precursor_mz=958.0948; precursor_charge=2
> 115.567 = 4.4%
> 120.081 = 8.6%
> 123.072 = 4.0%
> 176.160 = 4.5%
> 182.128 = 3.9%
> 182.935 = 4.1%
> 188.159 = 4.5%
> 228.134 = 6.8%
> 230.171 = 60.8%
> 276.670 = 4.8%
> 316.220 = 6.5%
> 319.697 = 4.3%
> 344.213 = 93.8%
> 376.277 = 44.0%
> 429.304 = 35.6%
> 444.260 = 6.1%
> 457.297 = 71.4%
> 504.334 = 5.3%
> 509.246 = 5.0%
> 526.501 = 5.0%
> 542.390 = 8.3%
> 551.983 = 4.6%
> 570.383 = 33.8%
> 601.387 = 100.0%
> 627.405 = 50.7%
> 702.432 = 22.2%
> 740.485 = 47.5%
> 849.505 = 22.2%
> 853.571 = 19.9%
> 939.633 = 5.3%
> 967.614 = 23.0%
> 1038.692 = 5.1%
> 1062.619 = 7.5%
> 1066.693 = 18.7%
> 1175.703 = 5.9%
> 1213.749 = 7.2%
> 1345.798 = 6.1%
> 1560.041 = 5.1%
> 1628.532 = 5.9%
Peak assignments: 376.277 [y1 +K(tmt)]; 504.334 [y2 +Q]; 601.387 [y3 +P]; 702.432 [y4 +T]; 849.505 [y5 +F]; 1062.619 [y7 +NV]; 1175.703 [y8 +L]; 1345.798 [y10 +GL]; 344.213 [b1 +(tmt)-N]; 457.297 [b2 +I]; 570.383 [b3 +I]; 627.405 [b4 +G]; 740.485 [b5 +L]; 853.571 [b6 +L]; 967.614 [b7 +N]; 1066.693 [b8 +V]; 1213.749 [b9 +F]; 316.220 [a1]; 429.304 [a2]; 542.390 [a3]; 1038.692 [a8]; 228.134 [LN internal]; 120.081 [imm(F)]; 230.171 [intact tag]
Candidate peptides: {"(tmt)-NIIGLLNVFTPQK(tmt)": 0.99}
PTMs: a TMT 6/10/11-plex tag on the N-terminus and a TMT 6/10/11-plex tag on K13; Formula: C84[13C]8H153N19[15N]2O22; Explained intensity: 91%; Cleavages seen: 12 of 12; Source protein: Mitogen-activated protein kinase 8 (MAPK8, P45983); Order not shown by the fragments: none

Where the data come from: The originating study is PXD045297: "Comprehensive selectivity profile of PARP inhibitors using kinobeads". The analysed material came from Homo sapiens. Experimental condition: material: lysate mix of HEK293, K-562, HepG2 cells and placenta; method: kinobeads pull-down, TMT labelled. Digested with trypsin.